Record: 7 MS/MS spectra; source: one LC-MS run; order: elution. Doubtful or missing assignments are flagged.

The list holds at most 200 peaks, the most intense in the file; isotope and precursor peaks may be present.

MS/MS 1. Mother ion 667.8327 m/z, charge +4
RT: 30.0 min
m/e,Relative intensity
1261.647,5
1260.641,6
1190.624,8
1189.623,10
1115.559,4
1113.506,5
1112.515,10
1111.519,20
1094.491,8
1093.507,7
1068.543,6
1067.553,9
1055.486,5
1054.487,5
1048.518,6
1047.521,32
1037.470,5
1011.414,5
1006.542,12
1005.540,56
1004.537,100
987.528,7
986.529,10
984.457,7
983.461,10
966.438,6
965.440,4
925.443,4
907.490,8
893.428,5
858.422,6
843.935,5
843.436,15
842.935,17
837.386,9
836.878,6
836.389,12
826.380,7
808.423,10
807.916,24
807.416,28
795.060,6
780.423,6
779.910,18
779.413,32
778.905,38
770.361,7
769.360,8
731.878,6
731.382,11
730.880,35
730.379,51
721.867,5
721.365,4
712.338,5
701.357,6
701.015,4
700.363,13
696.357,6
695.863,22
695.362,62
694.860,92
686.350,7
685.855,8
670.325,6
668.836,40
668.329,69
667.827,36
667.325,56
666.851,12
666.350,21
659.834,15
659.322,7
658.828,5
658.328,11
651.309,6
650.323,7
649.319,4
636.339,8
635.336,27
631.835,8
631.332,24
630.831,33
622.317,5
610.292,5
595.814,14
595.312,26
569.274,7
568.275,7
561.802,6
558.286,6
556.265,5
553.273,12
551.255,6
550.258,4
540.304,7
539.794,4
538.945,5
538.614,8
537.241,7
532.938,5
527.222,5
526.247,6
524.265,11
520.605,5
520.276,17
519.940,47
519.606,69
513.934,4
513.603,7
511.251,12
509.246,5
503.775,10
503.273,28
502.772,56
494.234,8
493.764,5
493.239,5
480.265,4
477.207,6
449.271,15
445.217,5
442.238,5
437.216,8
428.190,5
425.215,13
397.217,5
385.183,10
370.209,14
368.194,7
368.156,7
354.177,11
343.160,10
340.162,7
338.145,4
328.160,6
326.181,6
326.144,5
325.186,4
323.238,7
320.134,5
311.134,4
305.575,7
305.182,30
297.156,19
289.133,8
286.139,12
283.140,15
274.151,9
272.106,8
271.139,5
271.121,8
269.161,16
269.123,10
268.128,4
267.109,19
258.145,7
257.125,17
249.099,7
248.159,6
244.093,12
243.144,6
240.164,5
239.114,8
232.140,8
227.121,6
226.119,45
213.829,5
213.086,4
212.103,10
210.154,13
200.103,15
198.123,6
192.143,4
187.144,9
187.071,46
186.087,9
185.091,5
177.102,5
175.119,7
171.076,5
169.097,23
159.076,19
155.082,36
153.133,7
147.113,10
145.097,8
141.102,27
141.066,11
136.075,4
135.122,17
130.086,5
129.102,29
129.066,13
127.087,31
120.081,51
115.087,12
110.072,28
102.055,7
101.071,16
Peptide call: not identified

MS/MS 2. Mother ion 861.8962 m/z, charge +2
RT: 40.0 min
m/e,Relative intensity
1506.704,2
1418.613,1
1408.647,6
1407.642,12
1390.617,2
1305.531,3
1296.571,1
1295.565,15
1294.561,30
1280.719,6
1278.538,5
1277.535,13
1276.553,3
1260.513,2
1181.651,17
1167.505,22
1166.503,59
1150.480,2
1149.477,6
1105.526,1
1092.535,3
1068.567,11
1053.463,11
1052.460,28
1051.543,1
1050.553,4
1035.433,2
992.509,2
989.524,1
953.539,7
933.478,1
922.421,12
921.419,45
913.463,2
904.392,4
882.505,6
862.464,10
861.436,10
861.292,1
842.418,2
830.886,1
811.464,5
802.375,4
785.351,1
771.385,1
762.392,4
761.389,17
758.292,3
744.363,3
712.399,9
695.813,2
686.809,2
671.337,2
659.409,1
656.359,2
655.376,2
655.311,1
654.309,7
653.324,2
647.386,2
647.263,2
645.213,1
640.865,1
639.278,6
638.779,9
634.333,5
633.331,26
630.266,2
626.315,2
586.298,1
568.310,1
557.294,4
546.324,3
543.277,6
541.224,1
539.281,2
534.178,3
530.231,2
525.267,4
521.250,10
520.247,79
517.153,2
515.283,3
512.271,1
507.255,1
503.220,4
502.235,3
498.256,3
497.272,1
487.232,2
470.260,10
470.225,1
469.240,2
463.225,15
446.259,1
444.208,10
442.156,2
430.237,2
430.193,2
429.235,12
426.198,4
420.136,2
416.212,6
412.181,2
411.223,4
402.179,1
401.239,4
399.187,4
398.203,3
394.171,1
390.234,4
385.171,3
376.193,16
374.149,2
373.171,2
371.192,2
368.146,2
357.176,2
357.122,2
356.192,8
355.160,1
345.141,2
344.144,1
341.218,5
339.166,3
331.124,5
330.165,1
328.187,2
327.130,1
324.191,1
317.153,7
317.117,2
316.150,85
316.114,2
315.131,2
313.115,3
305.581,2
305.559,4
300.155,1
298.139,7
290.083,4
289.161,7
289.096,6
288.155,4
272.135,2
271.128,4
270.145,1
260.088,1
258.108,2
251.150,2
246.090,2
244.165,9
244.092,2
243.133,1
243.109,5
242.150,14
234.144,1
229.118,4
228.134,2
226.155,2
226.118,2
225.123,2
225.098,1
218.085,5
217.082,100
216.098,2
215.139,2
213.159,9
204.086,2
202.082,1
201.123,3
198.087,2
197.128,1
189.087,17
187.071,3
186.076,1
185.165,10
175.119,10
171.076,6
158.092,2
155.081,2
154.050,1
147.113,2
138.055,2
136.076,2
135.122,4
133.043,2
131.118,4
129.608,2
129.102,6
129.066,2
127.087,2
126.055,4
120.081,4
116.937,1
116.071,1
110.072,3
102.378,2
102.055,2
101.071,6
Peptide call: SEVLQNMC(cam)QIGSSNR [99%]
Peaks accounted for:
175.119	y1 +R
289.161	y2 +N
376.193	y3 +S
463.225	y4 +S
520.247	y5 +G
633.331	y6 +I
761.389	y7 +Q
921.419	y8 +C(cam)
1052.460	y9 +M
1166.503	y10 +N
1294.561	y11 +Q
1407.642	y12 +L
1506.704	y13 +V
217.082	b2 +SE
316.150	b3 +V
429.235	b4 +L
557.294	b5 +Q
671.337	b6 +N
802.375	b7 +M
158.092	y1-NH3
272.135	y2-NH3
502.235	y5-H2O
503.220	y5-NH3
744.363	y7-NH3
904.392	y8-NH3
1035.433	y9-NH3
1149.477	y10-NH3
1276.553	y11-H2O
1277.535	y11-NH3
638.779	y11-H2O++
1390.617	y12-NH3
695.813	y12-NH3++
298.139	b3-H2O
411.223	b4-H2O
539.281	b5-H2O
653.324	b6-H2O
654.309	b6-NH3
785.351	b7-NH3
189.087	a2
288.155	a3
401.239	a4
185.165	int(VL-CO)
201.123	int(EV-CO)
202.082	int(SN)
213.159	int(VL)
229.118	int(EV)
242.150	int(LQ)
243.109	int(QN)
246.090	int(NM)
289.096	int(C(cam)Q)
341.218	int(VLQ)
356.192	int(LQN)
374.149	int(QNM)
402.179	int(C(cam)QI)
420.136	int(MC(cam)Q)
470.260	int(EVLQ)
487.232	int(LQNM)
534.178	int(QNMC(cam))
101.071	imm. Q
102.055	imm. E
133.043	imm. C(cam)
218.085	b2 13C
317.153	b3 13C
430.237	b4 13C
521.250	y5 13C
634.333	y6 13C
639.278	y11-H2O++ 13C
655.311	b6-NH3 13C
762.392	y7 13C
922.421	y8 13C
1053.463	y9 13C
1150.480	y10-NH3 13C
1167.505	y10 13C
1278.538	y11-NH3 13C
1295.565	y11 13C
1296.571	y11 13C2
1408.647	y12 13C

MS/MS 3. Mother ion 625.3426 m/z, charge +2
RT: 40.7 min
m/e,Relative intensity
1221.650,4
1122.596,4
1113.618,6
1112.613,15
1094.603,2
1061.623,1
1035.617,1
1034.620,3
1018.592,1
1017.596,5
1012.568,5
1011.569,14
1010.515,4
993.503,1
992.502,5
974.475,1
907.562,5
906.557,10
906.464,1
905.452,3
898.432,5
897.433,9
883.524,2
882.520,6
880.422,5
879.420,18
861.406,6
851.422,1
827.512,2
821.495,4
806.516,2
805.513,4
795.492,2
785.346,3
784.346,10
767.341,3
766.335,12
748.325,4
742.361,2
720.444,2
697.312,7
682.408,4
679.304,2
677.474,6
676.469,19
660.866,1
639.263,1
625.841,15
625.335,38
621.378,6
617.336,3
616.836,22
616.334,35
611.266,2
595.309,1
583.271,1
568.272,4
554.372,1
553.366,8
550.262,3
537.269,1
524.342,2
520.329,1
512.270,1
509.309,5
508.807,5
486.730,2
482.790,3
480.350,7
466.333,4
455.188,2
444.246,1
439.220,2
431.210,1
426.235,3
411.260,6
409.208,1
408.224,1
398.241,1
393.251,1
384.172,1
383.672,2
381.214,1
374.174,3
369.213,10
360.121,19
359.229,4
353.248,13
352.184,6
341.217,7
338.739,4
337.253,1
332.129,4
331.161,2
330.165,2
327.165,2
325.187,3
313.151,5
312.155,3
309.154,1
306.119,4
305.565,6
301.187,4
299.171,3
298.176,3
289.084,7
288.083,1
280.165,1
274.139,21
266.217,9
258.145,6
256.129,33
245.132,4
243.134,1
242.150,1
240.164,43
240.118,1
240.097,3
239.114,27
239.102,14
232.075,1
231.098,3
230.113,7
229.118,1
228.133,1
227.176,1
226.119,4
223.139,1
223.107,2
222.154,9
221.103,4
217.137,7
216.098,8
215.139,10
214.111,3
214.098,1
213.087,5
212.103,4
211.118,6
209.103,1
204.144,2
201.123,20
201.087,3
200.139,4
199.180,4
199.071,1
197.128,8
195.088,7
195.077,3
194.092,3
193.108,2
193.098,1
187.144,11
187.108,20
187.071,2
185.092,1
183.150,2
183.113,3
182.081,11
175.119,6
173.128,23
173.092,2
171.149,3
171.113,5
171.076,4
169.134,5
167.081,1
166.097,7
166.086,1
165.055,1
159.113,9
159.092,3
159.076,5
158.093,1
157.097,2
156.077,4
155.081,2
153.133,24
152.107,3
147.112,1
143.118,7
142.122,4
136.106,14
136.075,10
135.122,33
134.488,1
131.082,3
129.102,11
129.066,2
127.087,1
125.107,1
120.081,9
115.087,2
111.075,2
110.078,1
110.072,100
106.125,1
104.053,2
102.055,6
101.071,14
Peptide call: HTESLESLLSK(+6) [99%]
Peaks accounted for:
153.133	y1 +K(+6)
240.164	y2 +S
353.248	y3 +L
466.333	y4 +L
553.366	y5 +S
682.408	y6 +E
795.492	y7 +L
882.520	y8 +S
1011.569	y9 +E
1112.613	y10 +T
239.114	b2 +HT
455.188	b4 +ES
568.272	b5 +L
697.312	b6 +E
784.346	b7 +S
897.433	b8 +L
1010.515	b9 +L
135.122	y1-H2O
136.106	y1-NH3
222.154	y2-H2O
223.139	y2-NH3
1094.603	y10-H2O
221.103	b2-H2O
550.262	b5-H2O
679.304	b6-H2O
766.335	b7-H2O
383.672	b7-H2O++
879.420	b8-H2O
992.502	b9-H2O
211.118	a2
616.334	prec-H2O++
625.335	prec++
173.128	int(SL-CO)
183.113	int(SL-H2O)
199.180	int(LL-CO)
201.123	int(SL)
213.087	int(TE-H2O)
215.139	int(LE-CO)
227.176	int(LL)
231.098	int(TE)
243.134	int(LE)
312.155	int(ESL-H2O)
330.165	int(ESL)
431.210	int(TESL)
102.055	imm. E
110.072	imm. H
111.075	imm. H 13C
240.118	b2 13C
384.172	b7-H2O++ 13C
554.372	y5 13C
616.836	prec-H2O++ 13C
617.336	prec-H2O++ 13C2
625.841	prec++ 13C
767.341	b7-H2O 13C
785.346	b7 13C
880.422	b8-H2O 13C
883.524	y8 13C
898.432	b8 13C
993.503	b9-H2O 13C
1012.568	y9 13C
1113.618	y10 13C

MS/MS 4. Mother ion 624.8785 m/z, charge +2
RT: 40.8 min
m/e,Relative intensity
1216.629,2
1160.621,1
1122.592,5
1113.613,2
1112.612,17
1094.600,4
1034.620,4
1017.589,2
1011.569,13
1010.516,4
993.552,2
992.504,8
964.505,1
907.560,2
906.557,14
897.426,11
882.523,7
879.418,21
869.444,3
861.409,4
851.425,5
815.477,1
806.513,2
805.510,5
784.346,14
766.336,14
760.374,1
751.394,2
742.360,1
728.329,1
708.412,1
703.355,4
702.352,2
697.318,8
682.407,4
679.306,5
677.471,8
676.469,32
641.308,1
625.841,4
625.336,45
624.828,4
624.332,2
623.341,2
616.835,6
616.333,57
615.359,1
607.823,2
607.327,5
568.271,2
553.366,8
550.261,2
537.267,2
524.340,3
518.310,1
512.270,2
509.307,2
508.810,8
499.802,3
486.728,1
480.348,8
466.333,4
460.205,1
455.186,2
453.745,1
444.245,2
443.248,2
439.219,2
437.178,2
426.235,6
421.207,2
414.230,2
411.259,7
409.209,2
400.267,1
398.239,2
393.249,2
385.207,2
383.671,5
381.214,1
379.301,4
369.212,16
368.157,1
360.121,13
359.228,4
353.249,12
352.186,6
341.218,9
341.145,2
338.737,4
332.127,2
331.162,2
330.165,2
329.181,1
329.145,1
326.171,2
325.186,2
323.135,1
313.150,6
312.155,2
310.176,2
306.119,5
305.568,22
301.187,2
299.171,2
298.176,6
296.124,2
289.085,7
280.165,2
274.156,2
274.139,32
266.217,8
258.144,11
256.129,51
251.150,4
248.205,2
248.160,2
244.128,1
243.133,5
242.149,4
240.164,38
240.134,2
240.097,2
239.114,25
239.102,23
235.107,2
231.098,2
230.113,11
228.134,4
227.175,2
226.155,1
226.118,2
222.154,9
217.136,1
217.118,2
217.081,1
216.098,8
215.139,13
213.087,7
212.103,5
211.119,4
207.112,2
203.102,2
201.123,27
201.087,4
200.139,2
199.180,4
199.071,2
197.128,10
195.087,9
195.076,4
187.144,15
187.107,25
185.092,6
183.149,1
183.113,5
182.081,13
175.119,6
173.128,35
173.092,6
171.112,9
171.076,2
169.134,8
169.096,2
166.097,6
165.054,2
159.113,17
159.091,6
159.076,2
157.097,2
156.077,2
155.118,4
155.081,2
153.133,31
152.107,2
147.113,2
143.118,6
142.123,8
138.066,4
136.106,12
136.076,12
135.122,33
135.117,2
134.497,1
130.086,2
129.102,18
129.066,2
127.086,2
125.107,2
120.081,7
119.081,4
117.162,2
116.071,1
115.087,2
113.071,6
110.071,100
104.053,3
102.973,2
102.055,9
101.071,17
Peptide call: LTQTEPVTLIK(+6) [90%]
Peaks accounted for:
153.133	y1 +K(+6)
266.217	y2 +I
379.301	y3 +L
480.348	y4 +T
676.469	y6 +PV
338.737	y6++
805.510	y7 +E
906.557	y8 +T
1034.620	y9 +Q
215.139	b2 +LT
444.245	b4 +QT
135.122	y1-H2O
136.106	y1-NH3
248.205	y2-H2O
1017.589	y9-NH3
508.810	y9-H2O++
197.128	b2-H2O
325.186	b3-H2O
326.171	b3-NH3
426.235	b4-H2O
751.394	b7-H2O
187.144	a2
101.071	imm. Q
102.055	imm. E
509.307	y9-H2O++ 13C
677.471	y6 13C
806.513	y7 13C
907.560	y8 13C

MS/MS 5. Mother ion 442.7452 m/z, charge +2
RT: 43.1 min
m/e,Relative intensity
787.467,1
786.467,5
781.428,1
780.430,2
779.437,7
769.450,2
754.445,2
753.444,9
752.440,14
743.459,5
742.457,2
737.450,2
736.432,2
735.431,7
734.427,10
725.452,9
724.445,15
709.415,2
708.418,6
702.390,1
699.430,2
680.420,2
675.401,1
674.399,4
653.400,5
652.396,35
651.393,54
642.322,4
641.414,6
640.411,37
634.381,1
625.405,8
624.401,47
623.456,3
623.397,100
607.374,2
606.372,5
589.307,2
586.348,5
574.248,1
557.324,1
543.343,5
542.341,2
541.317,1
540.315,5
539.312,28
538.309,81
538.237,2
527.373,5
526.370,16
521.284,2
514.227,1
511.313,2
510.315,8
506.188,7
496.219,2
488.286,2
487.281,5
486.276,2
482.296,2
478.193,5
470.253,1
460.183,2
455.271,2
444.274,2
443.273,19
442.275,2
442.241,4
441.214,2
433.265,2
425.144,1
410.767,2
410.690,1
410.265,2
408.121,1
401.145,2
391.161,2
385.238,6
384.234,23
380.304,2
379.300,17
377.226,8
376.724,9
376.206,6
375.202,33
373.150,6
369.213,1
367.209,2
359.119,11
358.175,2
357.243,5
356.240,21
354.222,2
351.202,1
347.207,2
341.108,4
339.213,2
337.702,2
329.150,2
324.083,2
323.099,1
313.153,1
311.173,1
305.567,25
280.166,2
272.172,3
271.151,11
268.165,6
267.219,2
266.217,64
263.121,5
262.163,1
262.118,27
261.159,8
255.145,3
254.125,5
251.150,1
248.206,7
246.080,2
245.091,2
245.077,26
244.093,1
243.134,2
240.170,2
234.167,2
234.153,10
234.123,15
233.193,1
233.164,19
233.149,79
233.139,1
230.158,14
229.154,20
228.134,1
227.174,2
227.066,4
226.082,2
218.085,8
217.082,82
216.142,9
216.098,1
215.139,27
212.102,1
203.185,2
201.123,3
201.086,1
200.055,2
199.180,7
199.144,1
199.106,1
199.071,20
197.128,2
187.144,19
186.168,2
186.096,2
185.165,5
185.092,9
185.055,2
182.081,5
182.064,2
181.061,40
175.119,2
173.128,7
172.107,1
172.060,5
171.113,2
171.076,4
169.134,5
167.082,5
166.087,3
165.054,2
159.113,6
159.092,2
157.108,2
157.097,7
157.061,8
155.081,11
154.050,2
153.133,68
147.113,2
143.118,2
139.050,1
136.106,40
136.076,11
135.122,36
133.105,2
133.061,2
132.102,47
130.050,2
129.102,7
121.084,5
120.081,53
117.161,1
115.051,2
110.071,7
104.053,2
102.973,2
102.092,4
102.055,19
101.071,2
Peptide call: DENFILK(+6) [99%]
Peaks accounted for:
153.133	y1 +K(+6)
266.217	y2 +L
379.300	y3 +I
526.370	y4 +F
640.411	y5 +N
769.450	y6 +E
245.077	b2 +DE
359.119	b3 +N
506.188	b4 +F
135.122	y1-H2O
136.106	y1-NH3
248.206	y2-H2O
227.066	b2-H2O
341.108	b3-H2O
217.082	a2
478.193	a4
373.150	int(ENF-H2O)
375.202	int(NFI)
391.161	int(ENF)
488.286	int(NFIL)
102.055	imm. E
120.081	imm. F
121.084	imm. F 13C
218.085	a2 13C
246.080	b2 13C
267.219	y2 13C
376.206	int(NFI) 13C
380.304	y3 13C
527.373	y4 13C
641.414	y5 13C

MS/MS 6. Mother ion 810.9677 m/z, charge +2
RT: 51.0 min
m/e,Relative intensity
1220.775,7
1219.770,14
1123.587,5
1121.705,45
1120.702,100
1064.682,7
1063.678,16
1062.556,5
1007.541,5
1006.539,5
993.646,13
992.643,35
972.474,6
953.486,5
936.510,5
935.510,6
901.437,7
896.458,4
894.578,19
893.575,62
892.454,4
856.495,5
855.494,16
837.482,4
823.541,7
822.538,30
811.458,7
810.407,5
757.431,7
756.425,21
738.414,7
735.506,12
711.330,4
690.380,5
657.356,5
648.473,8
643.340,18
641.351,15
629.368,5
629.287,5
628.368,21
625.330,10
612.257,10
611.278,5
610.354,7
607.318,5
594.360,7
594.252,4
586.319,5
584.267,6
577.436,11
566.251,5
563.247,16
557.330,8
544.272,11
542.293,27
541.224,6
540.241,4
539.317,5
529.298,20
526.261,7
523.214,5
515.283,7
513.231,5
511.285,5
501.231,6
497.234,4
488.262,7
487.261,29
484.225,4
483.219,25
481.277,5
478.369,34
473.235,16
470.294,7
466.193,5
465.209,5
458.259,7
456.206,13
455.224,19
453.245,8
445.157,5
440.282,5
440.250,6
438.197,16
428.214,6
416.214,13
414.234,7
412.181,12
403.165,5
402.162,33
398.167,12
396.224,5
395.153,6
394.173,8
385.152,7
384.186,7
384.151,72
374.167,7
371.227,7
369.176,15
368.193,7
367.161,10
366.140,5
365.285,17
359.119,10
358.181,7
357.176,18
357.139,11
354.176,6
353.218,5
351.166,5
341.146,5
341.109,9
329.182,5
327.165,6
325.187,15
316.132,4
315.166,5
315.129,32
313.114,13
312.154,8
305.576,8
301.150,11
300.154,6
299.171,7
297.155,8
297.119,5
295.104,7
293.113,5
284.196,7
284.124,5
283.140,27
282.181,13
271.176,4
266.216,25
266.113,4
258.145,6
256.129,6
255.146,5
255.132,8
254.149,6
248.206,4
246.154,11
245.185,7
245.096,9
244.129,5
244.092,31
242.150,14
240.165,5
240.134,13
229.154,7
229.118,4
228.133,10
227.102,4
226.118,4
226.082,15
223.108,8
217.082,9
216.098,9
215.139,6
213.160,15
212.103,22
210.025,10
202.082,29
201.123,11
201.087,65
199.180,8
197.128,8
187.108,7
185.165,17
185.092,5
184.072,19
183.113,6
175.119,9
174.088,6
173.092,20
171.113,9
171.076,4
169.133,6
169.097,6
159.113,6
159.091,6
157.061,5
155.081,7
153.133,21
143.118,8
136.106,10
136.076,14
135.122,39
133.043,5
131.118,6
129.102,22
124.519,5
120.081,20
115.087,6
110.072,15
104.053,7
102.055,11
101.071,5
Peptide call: AENSVGAVASSAVLVIK(+6) [99%]
Peaks accounted for:
153.133	y1 +K(+6)
266.216	y2 +I
365.285	y3 +V
478.369	y4 +L
577.436	y5 +V
648.473	y6 +A
735.506	y7 +S
822.538	y8 +S
893.575	y9 +A
992.643	y10 +V
1063.678	y11 +A
1120.702	y12 +G
1219.770	y13 +V
201.087	b2 +AE
315.129	b3 +N
402.162	b4 +S
501.231	b5 +V
629.287	b7 +GA
135.122	y1-H2O
136.106	y1-NH3
248.206	y2-H2O
297.119	b3-H2O
384.151	b4-H2O
483.219	b5-H2O
540.241	b6-H2O
541.224	b6-NH3
611.278	b7-H2O
612.257	b7-NH3
711.330	b8-NH3
173.092	a2
374.167	a4
473.235	a5
226.118	int(SVG-H2O)
228.133	int(VGA)
240.134	int(VAS-H2O)
242.150	int(AVA)
244.129	int(SVG)
258.145	int(VAS)
283.140	int(NSV-H2O)
284.196	int(AVL)
299.171	int(GAVA)
301.150	int(NSV)
315.166	int(SVGA)
329.182	int(AVAS)
371.227	int(SAVL)
102.055	imm. E
316.132	b3 13C
385.152	b4-H2O 13C
403.165	b4 13C
484.225	b5-H2O 13C
823.541	y8 13C
894.578	y9 13C
993.646	y10 13C
1064.682	y11 13C
1121.705	y12 13C
1220.775	y13 13C

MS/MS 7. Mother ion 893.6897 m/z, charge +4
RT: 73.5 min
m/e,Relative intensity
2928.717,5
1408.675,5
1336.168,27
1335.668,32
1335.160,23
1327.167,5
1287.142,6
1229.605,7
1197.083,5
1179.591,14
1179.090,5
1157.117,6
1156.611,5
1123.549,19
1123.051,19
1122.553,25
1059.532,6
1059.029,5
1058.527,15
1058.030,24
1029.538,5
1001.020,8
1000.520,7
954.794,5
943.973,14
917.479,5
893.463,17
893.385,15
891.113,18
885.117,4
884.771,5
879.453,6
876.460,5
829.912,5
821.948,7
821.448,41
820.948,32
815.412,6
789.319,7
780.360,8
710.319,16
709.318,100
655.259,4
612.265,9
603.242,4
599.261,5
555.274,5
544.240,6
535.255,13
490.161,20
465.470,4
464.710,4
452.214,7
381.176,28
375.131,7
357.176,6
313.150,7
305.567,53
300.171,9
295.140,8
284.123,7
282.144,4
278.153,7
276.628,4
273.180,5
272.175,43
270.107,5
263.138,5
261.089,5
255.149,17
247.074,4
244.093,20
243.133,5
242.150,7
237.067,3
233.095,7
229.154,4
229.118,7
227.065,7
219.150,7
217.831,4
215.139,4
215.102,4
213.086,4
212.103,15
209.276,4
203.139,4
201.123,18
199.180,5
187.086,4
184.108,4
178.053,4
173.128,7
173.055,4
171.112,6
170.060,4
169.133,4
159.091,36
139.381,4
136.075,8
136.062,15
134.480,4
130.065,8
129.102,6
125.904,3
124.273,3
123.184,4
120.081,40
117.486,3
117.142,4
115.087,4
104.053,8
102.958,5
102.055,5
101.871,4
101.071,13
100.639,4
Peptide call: WLDQMDIPNTLEDLEVVQHRFDILDQEMK isolated at M+1 [98%]
Peaks accounted for:
278.153	y2 +MK
535.255	y4 +QE
876.460	y7 +ILD
829.912	y13++
879.453	y14++ +V
943.973	y15++ +E
1000.520	y16++ +L
1058.030	y17++ +D
1122.553	y18++ +E
1179.090	y19++ +L
1229.605	y20++ +T
1335.160	y22++ +PN
300.171	b2 +WL
789.319	b6
129.102	y1-H2O
272.175	a2
295.140	int(PNT-H2O)
313.150	int(PNT)
357.176	int(LDQ)
375.131	int(DQM)
490.161	int(DQMD)
555.274	int(PNTLE)
101.071	imm. Q
102.055	imm. E
104.053	imm. M
120.081	imm. F
159.091	imm. W
273.180	a2 13C
1001.020	y16++ 13C
1058.527	y17++ 13C
1059.029	y17++ 13C2
1059.532	y17++ 13C3
1123.051	y18++ 13C
1123.549	y18++ 13C2
1179.591	y19++ 13C
1335.668	y22++ 13C
1336.168	y22++ 13C2

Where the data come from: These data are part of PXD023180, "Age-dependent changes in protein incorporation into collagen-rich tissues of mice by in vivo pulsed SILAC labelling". The sample comes from Mus musculus. Sample conditions: treatment: pulsed SILAC heavy lysine diet. Peptides were generated by digestion with trypsin. Acquired with HCD fragmentation.